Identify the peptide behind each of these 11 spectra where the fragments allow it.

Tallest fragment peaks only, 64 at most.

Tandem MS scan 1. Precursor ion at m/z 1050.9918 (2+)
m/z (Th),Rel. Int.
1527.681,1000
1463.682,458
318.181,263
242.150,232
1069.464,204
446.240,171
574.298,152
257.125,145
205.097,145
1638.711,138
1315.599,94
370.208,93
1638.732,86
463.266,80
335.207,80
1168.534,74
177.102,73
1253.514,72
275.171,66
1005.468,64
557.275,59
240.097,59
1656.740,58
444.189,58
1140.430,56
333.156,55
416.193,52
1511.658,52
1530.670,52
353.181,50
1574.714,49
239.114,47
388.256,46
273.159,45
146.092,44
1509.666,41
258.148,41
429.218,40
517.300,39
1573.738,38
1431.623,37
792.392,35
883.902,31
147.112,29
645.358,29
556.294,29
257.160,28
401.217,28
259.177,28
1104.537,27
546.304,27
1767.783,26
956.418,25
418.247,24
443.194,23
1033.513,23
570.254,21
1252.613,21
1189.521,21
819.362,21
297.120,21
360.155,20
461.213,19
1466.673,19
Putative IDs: {"GFLQQPDFVNM(diox)M(ox)QEIQK": 0.90}
Modifications: dioxidation on M11 and oxidation on M12 | Explained intensity: 73% | Neutral mass: 2099.969 Da
Fragment matches:
m/z 147.11: y1
m/z 177.10: a2
m/z 205.10: b2
m/z 242.15: int. LQ
m/z 257.13: int. QQ
m/z 257.16: y2-H2O
m/z 258.15: y2-NH3
m/z 275.17: y2
m/z 318.18: b3
m/z 360.16: int. PDF
m/z 370.21: int. LQQ
m/z 388.26: y3
m/z 418.25: a4
m/z 429.22: b4-NH3
m/z 446.24: b4
m/z 517.30: y4
m/z 546.30: a5
m/z 557.28: b5-NH3
m/z 574.30: b5
m/z 645.36: y5
m/z 792.39: y6
m/z 819.36: y13-H2O++
m/z 1005.47: y8-CH4SO
m/z 1069.46: y8
m/z 1104.54: y9-CH4SO
m/z 1168.53: y9
m/z 1315.60: y10
m/z 1463.68: y12-CH4SO
m/z 1509.67: y12-H2O
m/z 1527.68: y12
m/z 1638.71: y13-NH3

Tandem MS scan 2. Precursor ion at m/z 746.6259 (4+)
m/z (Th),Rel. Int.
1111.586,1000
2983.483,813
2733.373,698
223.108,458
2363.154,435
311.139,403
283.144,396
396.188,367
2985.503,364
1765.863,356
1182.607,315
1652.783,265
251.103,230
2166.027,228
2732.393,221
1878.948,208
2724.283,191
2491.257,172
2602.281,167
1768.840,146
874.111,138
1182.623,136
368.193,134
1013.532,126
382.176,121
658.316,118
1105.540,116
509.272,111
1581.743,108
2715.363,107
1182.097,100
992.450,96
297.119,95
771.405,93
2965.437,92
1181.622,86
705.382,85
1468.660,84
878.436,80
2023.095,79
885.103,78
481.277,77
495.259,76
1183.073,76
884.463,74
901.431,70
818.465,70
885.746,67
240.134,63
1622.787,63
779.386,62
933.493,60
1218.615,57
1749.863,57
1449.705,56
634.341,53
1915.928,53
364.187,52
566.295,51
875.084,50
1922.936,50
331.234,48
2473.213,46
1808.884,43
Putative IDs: unknown
Neutral mass: 2982.474 Da

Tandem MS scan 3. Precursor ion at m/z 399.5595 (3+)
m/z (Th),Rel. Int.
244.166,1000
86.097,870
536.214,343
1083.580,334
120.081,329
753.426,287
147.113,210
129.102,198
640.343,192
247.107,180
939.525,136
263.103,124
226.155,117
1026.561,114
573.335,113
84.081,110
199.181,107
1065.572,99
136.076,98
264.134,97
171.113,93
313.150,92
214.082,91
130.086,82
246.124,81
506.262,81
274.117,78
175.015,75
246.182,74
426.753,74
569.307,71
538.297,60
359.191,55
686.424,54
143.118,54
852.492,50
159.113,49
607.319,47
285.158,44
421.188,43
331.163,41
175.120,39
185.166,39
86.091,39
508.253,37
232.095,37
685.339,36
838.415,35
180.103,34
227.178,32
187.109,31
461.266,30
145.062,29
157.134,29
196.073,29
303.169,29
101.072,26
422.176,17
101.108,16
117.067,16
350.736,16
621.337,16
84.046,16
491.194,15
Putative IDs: {"IGSSVIAH(cam)EVK": 0.50, "IGSSVIAHE(cam)VK": 0.25, "something else": 0.25}
These differ only in where the modification sits.
Neutral mass: 1195.657 Da
Fragment matches, assuming the first:
m/z 84.05: immonium E-H2O
m/z 84.08: immonium K-NH3
m/z 86.10: immonium L/I
m/z 101.11: immonium K
m/z 129.10: y1-H2O
m/z 130.09: y1-NH3
m/z 143.12: a2
m/z 147.11: y1
m/z 171.11: b2
m/z 214.08: int. GSS-H2O
m/z 232.10: int. GSS
m/z 246.18: y2
m/z 285.16: y4++
m/z 331.16: int. GSSV
m/z 426.75: y7++
m/z 461.27: y8-H2O++
m/z 508.25: int. IAH(cam)E
m/z 569.31: y4
m/z 640.34: y5
m/z 753.43: y6
m/z 852.49: y7
m/z 939.53: y8
m/z 1026.56: y9
m/z 1065.57: y10-H2O
m/z 1083.58: y10

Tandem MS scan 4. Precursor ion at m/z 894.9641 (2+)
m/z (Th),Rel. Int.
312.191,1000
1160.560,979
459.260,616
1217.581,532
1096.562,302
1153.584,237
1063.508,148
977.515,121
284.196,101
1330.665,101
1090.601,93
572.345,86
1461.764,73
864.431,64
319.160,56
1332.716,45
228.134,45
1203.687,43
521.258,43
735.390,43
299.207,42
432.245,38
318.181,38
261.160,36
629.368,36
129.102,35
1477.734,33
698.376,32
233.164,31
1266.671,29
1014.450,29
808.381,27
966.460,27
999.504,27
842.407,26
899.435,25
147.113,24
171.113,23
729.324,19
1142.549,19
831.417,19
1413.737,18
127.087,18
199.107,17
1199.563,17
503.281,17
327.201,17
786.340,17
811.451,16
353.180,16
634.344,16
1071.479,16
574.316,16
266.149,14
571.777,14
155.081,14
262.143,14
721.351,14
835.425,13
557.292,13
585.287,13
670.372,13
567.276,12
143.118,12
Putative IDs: {"(fo)-GIIFLGPPASSM(ox)AALGDK": 0.90}
Modifications: formylation on the N-terminus and oxidation on M12 | Explained intensity: 84% | Neutral mass: 1787.914 Da
Fragment matches:
m/z 127.09: int. GP-CO
m/z 129.10: y1-H2O
m/z 147.11: y1
m/z 155.08: int. GP
m/z 171.11: a2
m/z 199.11: b2
m/z 233.16: int. IF-CO
m/z 261.16: int. IF
m/z 266.15: int. PPA
m/z 284.20: a3
m/z 312.19: b3
m/z 318.18: int. FLG
m/z 319.16: y3
m/z 353.18: int. PPAS
m/z 432.25: y4
m/z 459.26: b4
m/z 503.28: y5
m/z 557.29: y6-NH3
m/z 571.78: y12-H2O++
m/z 572.35: b5
m/z 574.32: y6
m/z 629.37: b6
m/z 721.35: y7
m/z 808.38: y8
m/z 831.42: y9-CH4SO
m/z 966.46: y10
m/z 999.50: y11-CH4SO
m/z 1063.51: y11
m/z 1096.56: y12-CH4SO
m/z 1142.55: y12-H2O
m/z 1153.58: y13-CH4SO
m/z 1160.56: y12
m/z 1199.56: y13-H2O
m/z 1217.58: y13
m/z 1266.67: y14-CH4SO
m/z 1330.67: y14
m/z 1413.74: y15-CH4SO
m/z 1477.73: y15

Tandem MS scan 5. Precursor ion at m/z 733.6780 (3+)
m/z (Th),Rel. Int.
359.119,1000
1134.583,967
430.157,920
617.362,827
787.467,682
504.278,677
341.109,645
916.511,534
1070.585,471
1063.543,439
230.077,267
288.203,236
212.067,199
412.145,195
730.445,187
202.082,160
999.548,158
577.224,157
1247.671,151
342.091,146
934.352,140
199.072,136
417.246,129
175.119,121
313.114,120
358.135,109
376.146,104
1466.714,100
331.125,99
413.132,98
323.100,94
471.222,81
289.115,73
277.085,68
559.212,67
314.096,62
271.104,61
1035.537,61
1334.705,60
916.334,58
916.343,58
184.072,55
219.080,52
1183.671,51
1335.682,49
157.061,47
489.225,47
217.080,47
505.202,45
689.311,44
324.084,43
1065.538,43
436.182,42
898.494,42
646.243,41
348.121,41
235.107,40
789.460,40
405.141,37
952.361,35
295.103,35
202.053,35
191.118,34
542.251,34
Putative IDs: {"(fo)-NSEAFSSNSIAM(ox)EGILSELR": 0.75, "NS(fo)EAFSSNSIAM(ox)EGILSELR": 0.10}
These differ only in where the modification sits.
Neutral mass: 2198.012 Da
Fragment matches, assuming the first:
m/z 175.12: y1
m/z 199.07: int. SE-H2O
m/z 202.08: a2
m/z 212.07: b2-H2O
m/z 217.08: int. SE
m/z 219.08: int. AM(ox)
m/z 230.08: b2
m/z 235.11: int. FS
m/z 271.10: int. SSN-H2O
m/z 277.09: int. M(ox)E
m/z 288.20: y2
m/z 289.12: int. SSN
m/z 331.13: a3
m/z 341.11: b3-H2O
m/z 342.09: b3-NH3
m/z 348.12: int. AM(ox)E
m/z 359.12: b3
m/z 376.15: int. SSNS
m/z 405.14: int. AM(ox)EG
m/z 412.15: b4-H2O
m/z 413.13: b4-NH3
m/z 417.25: y3
m/z 430.16: b4
m/z 436.18: int. FSSN
m/z 504.28: y4
m/z 559.21: b5-H2O
m/z 577.22: b5
m/z 617.36: y5
m/z 646.24: b6-H2O
m/z 730.45: y6
m/z 787.47: y7
m/z 898.49: y8-H2O
m/z 916.51: y8
m/z 934.35: b9-H2O
m/z 952.36: b9
m/z 999.55: y9-CH4SO
m/z 1063.54: y9
m/z 1070.59: y10-CH4SO
m/z 1134.58: y10
m/z 1183.67: y11-CH4SO
m/z 1247.67: y11
m/z 1334.71: y12

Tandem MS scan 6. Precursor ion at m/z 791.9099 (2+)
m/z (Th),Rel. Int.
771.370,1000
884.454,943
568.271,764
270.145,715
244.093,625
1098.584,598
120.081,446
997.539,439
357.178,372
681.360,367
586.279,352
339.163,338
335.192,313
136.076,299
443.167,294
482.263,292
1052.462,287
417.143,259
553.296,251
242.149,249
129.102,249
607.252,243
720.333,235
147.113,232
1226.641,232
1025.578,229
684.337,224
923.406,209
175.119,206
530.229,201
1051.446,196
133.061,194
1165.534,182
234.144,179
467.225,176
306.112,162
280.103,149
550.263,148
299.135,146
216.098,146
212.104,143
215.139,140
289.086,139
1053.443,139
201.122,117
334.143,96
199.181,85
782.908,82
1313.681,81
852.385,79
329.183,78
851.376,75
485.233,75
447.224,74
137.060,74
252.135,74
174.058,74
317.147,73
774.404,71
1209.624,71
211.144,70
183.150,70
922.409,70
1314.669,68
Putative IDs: {"(fo)-QLSQTLISMAFTSK": 0.90}
Modifications: formylation on the N-terminus | Explained intensity: 64% | Neutral mass: 1581.805 Da
Fragment matches:
m/z 120.08: immonium F
m/z 129.10: y1-H2O
m/z 147.11: y1
m/z 201.12: int. LS
m/z 215.14: int. TL
m/z 216.10: int. SQ
m/z 234.14: y2
m/z 242.15: a2
m/z 252.14: b2-H2O
m/z 270.15: b2
m/z 299.14: int. SQT-H2O
m/z 317.15: int. SQT
m/z 329.18: a3
m/z 335.19: y3
m/z 339.16: b3-H2O
m/z 357.18: b3
m/z 467.23: b4-H2O
m/z 482.26: y4
m/z 485.23: b4
m/z 553.30: y5
m/z 568.27: b5-H2O
m/z 586.28: b5
m/z 681.36: b6-H2O
m/z 684.34: y6
m/z 771.37: y7
m/z 782.91: prec-H2O++
m/z 884.45: y8
m/z 997.54: y9
m/z 1098.58: y10
m/z 1209.62: y11-NH3
m/z 1226.64: y11
m/z 1313.68: y12

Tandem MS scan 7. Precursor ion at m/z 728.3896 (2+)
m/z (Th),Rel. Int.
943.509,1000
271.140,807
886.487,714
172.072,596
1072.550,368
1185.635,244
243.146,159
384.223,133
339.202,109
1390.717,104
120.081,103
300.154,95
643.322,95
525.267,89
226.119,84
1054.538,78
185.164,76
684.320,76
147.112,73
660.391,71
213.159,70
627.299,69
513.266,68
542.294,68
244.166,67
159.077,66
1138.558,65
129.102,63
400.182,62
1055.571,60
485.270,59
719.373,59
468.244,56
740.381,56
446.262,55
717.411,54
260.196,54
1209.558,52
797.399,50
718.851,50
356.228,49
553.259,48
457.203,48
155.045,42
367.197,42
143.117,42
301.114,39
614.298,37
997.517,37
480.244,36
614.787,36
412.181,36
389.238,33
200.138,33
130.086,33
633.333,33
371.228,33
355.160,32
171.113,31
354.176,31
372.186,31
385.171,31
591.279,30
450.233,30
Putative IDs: {"GNVLEPEGTIE(cam)IK": 0.40, "GNVLEPE(cam)GTIEIK": 0.15, "something else": 0.45}
These differ only in where the modification sits.
Neutral mass: 1454.765 Da
Fragment matches, assuming the first:
m/z 129.10: y1-H2O
m/z 130.09: y1-NH3
m/z 147.11: y1
m/z 155.05: b2-NH3
m/z 159.08: int. GT
m/z 172.07: b2
m/z 185.16: int. VL-CO
m/z 213.16: int. VL
m/z 243.15: a3
m/z 260.20: y2
m/z 271.14: b3
m/z 300.15: int. IE(cam)
m/z 356.23: a4
m/z 367.20: b4-NH3
m/z 384.22: b4
m/z 385.17: int. PEGT
m/z 446.26: y3
m/z 485.27: a5
m/z 513.27: b5
m/z 660.39: y5
m/z 684.32: int. PEGTIE(cam)
m/z 717.41: y6
m/z 943.51: y8
m/z 1054.54: y9-H2O
m/z 1072.55: y9
m/z 1185.64: y10

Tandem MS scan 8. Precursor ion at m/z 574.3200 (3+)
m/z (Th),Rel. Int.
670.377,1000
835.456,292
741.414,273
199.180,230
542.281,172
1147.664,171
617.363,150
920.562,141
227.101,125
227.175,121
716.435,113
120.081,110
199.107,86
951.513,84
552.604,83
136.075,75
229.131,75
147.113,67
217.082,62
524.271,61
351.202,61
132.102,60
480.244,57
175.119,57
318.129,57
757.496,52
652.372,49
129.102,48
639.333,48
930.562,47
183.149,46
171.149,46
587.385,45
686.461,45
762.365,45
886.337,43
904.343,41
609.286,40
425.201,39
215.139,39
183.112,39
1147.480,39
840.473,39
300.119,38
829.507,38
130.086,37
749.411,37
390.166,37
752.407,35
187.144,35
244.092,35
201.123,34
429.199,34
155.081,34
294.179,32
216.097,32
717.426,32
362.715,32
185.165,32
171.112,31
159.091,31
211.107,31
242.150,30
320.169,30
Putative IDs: {"IIEEGPIT(fo)VAPPETVK": 0.85, "something else": 0.15}
Modifications: formylation on T8 | Explained intensity: 49% | Neutral mass: 1719.938 Da
Fragment matches:
m/z 129.10: y1-H2O
m/z 130.09: y1-NH3
m/z 147.11: y1
m/z 155.08: int. GP
m/z 171.11: int. VA
m/z 183.11: int. TV-H2O
m/z 199.11: int. PE-CO
m/z 199.18: a2
m/z 201.12: int. TV
m/z 227.10: int. PE
m/z 227.18: b2
m/z 425.20: int. PPET
m/z 429.20: int. IEEG
m/z 524.27: b5-H2O
m/z 542.28: b5
m/z 639.33: b6
m/z 652.37: y6-H2O
m/z 670.38: y6
m/z 741.41: y7
m/z 951.51: y9-H2O

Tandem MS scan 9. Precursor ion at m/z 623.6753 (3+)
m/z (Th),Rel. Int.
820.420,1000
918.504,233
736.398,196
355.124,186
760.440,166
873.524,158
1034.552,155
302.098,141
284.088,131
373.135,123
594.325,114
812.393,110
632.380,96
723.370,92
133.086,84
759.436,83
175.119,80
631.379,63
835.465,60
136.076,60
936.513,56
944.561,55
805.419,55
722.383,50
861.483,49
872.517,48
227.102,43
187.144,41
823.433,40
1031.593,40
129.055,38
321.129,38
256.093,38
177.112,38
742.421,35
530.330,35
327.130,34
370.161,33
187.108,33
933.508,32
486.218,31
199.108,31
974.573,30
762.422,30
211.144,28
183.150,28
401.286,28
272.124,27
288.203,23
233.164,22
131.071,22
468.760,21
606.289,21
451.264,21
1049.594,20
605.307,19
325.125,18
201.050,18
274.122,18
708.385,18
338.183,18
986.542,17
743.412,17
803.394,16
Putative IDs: {"IPPNSNLVTIPEE(me)IYR": 0.85, "something else": 0.15}
Modifications: methylation on E13 | Explained intensity: 51% | Neutral mass: 1868.004 Da
Fragment matches:
m/z 136.08: immonium Y
m/z 175.12: y1
m/z 183.15: a2
m/z 199.11: int. PE-CO
m/z 211.14: b2
m/z 227.10: int. PE
m/z 338.18: y2
m/z 370.16: int. PEE(me)
m/z 451.26: y3
m/z 594.33: y4
m/z 605.31: b6-H2O
m/z 606.29: b6-NH3
m/z 723.37: y5
m/z 736.40: b7
m/z 803.39: y6-NH3
m/z 820.42: y6
m/z 835.47: b8
m/z 918.50: b9-H2O
m/z 933.51: y7
m/z 936.51: b9
m/z 1031.59: b10-H2O
m/z 1034.55: y8
m/z 1049.59: b10

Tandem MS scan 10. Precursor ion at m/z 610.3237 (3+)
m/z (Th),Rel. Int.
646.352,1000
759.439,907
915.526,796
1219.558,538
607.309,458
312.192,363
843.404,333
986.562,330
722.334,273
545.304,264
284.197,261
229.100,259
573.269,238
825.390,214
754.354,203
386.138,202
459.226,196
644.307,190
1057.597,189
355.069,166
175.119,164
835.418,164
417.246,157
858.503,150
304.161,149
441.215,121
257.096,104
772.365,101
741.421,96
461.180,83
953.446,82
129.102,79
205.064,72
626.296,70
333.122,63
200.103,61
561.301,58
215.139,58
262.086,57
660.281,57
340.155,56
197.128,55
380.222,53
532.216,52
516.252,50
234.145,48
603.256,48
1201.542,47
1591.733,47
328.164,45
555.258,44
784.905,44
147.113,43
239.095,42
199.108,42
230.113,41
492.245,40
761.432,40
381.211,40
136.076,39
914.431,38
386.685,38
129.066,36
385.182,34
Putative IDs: {"(fo)-IGIM(ox)GGAQAAGVLTQIER": 0.85, "something else": 0.15}
Modifications: formylation on the N-terminus and oxidation on M4 | Explained intensity: 70% | Neutral mass: 1827.949 Da
Fragment matches:
m/z 129.07: int. GA
m/z 175.12: y1
m/z 197.13: int. LT-H2O
m/z 199.11: b2
m/z 200.10: int. AQ
m/z 205.06: int. M(ox)G
m/z 215.14: int. LT
m/z 230.11: int. TQ
m/z 262.09: int. M(ox)GG
m/z 284.20: a3
m/z 304.16: y2
m/z 312.19: b3
m/z 328.16: int. GAQA
m/z 333.12: int. M(ox)GGA
m/z 380.22: y6++
m/z 417.25: y3
m/z 441.22: b4-H2O
m/z 459.23: b4
m/z 516.25: b5
m/z 545.30: y4
m/z 555.26: b6-H2O
m/z 573.27: b6
m/z 626.30: b7-H2O
m/z 644.31: b7
m/z 646.35: y5
m/z 741.42: y6-H2O
m/z 754.35: b8-H2O
m/z 759.44: y6
m/z 772.37: b8
m/z 825.39: b9-H2O
m/z 843.40: b9
m/z 858.50: y7
m/z 914.43: b10
m/z 915.53: y8
m/z 953.45: b11-H2O
m/z 986.56: y9
m/z 1057.60: y10

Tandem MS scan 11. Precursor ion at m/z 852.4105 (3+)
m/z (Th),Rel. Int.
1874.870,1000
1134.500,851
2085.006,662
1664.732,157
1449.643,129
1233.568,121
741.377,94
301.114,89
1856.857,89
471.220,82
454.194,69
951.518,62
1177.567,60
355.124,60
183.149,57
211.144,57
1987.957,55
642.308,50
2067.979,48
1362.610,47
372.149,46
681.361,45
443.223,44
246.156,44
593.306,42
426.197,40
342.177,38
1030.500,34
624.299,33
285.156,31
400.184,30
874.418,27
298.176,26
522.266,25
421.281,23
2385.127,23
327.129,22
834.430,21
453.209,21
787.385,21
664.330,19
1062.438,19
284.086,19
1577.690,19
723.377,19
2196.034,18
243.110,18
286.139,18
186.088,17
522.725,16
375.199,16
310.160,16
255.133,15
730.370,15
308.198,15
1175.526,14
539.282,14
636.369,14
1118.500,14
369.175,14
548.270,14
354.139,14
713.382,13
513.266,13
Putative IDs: {"VANGEPLPLSQSEVPM(diox)SGHAFEAR": 0.90}
Modifications: dioxidation on M16 | Explained intensity: 86% | Neutral mass: 2554.210 Da
Fragment matches:
m/z 183.15: int. PL-CO
m/z 186.09: int. AN
m/z 211.14: int. PL
m/z 243.11: int. ANG
m/z 246.16: y2
m/z 285.16: b3
m/z 298.18: int. PLS
m/z 301.11: int. NGE
m/z 308.20: int. PLP
m/z 342.18: b4
m/z 372.15: int. ANGE
m/z 375.20: y3
m/z 421.28: int. PLPL
m/z 443.22: a5
m/z 453.21: b5-H2O
m/z 454.19: b5-NH3
m/z 471.22: b5
m/z 513.27: int. PLSQS
m/z 522.27: y4
m/z 593.31: y5
m/z 636.37: int. PLPLSQ
m/z 642.31: int. PLSQSE
m/z 664.33: b7-NH3
m/z 681.36: b7
m/z 730.37: y6
m/z 787.39: y7
m/z 874.42: y8
m/z 1134.50: y10
m/z 1233.57: y11
m/z 1362.61: y12
m/z 1449.64: y13
m/z 1577.69: y14
m/z 1664.73: y15
m/z 1856.86: y17-H2O
m/z 1874.87: y17
m/z 1987.96: y18
m/z 2067.98: y19-NH3
m/z 2085.01: y19
m/z 2196.03: y20-H2O
m/z 2385.13: y22

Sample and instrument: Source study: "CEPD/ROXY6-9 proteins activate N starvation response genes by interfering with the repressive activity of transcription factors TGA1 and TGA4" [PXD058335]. Species: Arabidopsis thaliana. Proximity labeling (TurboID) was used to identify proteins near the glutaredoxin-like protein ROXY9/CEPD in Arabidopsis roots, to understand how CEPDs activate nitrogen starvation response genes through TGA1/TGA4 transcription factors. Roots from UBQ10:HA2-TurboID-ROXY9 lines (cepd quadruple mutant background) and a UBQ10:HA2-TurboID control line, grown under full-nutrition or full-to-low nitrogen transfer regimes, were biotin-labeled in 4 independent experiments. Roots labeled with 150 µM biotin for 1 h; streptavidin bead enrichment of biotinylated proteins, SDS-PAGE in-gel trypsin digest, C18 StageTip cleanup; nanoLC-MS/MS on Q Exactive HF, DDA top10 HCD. The digesting enzyme was trypsin. Instrument = Q Exactive HF. The software merged each recognised isotope cluster into one peak at charge 1.